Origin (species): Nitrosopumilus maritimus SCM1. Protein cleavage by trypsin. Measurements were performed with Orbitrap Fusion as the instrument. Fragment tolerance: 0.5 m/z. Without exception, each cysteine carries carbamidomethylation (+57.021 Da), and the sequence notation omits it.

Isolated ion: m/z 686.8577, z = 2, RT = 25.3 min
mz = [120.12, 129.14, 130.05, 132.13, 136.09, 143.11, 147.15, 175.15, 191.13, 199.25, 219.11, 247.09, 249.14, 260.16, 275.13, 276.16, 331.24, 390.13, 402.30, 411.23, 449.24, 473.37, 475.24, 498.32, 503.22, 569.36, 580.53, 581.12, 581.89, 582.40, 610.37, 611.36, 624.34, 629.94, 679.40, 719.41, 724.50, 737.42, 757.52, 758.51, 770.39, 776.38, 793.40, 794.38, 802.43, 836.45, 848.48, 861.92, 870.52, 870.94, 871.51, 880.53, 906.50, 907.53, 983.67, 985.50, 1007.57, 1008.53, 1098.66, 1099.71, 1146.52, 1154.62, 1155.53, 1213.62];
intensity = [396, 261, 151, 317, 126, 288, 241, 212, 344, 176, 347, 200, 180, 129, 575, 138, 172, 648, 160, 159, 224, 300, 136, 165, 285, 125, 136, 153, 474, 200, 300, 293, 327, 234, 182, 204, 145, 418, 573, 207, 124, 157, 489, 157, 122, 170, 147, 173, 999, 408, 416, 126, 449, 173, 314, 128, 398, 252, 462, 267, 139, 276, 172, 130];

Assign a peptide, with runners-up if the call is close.
#1 NCDIIFHAAALK (high)

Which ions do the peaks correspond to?
120.12 imm(F), 129.14 y1-H2O, 147.15 y1, 247.09 a2, 260.16 y2, 275.13 b2, 331.24 y3, 390.13 b3, 402.30 y4, 473.37 y5, 475.24 a4, 503.22 b4, 610.37 y6, 629.94 y11++, 757.52 y7, 758.51 y7 13C, 870.52 y8, 983.67 y9, 1098.66 y10, 1099.71 y10 13C

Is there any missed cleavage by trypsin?
None present.

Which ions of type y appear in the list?
y1, y2, y3, y4, y5, y6, y7, y8, y9, y10 and y11.